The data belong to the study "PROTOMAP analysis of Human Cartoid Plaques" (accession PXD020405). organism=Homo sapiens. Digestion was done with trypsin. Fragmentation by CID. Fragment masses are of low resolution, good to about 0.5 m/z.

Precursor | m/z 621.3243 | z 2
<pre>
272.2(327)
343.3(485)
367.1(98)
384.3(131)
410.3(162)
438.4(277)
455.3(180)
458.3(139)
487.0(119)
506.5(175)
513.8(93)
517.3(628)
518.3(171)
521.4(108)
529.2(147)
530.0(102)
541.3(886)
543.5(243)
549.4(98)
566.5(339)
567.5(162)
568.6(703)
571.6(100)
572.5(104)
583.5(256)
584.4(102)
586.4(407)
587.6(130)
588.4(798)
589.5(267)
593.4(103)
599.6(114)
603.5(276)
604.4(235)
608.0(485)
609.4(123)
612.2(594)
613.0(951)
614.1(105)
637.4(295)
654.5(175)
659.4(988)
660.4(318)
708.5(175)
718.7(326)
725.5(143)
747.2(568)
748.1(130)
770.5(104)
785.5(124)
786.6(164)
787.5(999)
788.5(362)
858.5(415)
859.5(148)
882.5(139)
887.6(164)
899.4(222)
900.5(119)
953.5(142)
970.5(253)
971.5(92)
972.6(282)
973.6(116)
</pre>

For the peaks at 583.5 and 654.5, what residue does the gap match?
They sit 71.0 apart, and that matches alanine (A) (residue mass 71.0).

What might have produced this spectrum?
VGLNAQAAC[Propionamide]APR (confidence 90%)

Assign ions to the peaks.
272.2 [y2], 343.3 [y3], 384.3 [b4], 438.4 [b5-NH3], 455.3 [b5], 487.0 [y9^2], 517.3 [y4], 518.3 [y4+i], 543.5 [y10^2], 583.5 [b6], 584.4 [b6+i], 588.4 [y5], 589.5 [y5+i], 612.2 [prec-H2O^2], 637.4 [b7-NH3], 654.5 [b7], 659.4 [y6], 660.4 [y6+i], 708.5 [b8-NH3], 725.5 [b8], 770.5 [y7-NH3], 787.5 [y7], 788.5 [y7+i], 858.5 [y8], 859.5 [y8+i], 882.5 [b9-NH3], 899.4 [b9], 900.5 [b9+i], 953.5 [b10-NH3], 970.5 [b10], 971.5 [b10+i], 972.6 [y9], 973.6 [y9+i]

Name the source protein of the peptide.
Nestin (NES, P48681), residues 149 to 160.

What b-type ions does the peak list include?
b4, b5, b6, b7, b8, b9 and b10.

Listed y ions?
y2, y3, y4, y5, y6, y7, y8, y9 and y10.

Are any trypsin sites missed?
No missed sites.